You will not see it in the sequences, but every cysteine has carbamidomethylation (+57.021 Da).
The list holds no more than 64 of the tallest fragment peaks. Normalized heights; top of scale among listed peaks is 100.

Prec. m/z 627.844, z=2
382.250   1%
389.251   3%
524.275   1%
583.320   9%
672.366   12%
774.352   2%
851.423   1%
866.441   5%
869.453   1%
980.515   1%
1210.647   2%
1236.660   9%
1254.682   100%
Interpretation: RPTLDPADLTR - 0.60; or something else - 0.40
Precursor neutral mass: 1253.673 Da
Peaks accounted for: y3 (389.25) | b5 (583.32) | y6 (672.37) | b8 (866.44) | parent (1254.68)

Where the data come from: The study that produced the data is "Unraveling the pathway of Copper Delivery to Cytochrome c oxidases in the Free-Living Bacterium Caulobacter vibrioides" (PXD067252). The origin of the sample is Caulobacter vibrioides NA1000. Digest: trypsin. Data were collected on timsTOF Pro.